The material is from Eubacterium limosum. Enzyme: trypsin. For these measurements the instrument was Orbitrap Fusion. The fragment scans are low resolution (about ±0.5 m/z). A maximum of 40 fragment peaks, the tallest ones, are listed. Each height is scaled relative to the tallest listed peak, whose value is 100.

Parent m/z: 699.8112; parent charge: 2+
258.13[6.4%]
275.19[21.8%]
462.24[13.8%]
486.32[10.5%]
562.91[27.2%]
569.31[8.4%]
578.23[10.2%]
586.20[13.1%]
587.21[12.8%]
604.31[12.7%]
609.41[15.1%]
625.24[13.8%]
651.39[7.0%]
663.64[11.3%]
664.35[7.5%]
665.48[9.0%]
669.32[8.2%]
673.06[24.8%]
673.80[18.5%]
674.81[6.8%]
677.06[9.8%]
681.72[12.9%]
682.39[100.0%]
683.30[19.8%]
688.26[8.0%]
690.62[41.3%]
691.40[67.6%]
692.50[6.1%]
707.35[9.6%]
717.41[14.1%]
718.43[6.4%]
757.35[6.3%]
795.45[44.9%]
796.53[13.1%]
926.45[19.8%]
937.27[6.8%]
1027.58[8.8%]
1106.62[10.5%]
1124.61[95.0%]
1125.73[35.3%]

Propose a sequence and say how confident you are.
C(cam)NPTMLGYESAR (prob. 0.99)

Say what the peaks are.
y4+ 462.24
y5+ +Y 625.24
y6+ +G 682.39
y7+ +L 795.45
y8+ +M 926.45
y9+ +T 1027.58
y10+ +P 1124.61
y10++ 562.91
b2+ +C(cam)N 275.19
b5+ +PTM 604.31
b6+ +L 717.41
b8+ +GY 937.27
y6-H2O+ 664.35
y10-H2O+ 1106.62
b2-NH3+ 258.13
b5-H2O+ 586.20
b7-NH3+ 757.35
precursor-H2O++ 690.62
y6+ M+1 683.30
b6+ M+1 718.43
y7+ M+1 796.53
y10+ M+1 1125.73

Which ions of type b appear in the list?
b2, b5, b6 and b8.

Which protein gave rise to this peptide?
Selenate reductase subunit YgfK (B2M23_18870, A0AAC9QXC5), residues 245 to 256; it is shared, with other genes numbering 2.

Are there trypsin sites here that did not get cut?
No site was missed.

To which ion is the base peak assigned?
Peak m/z 682.39 -> y6+: the last 6 residues (GYESAR), charge 1+.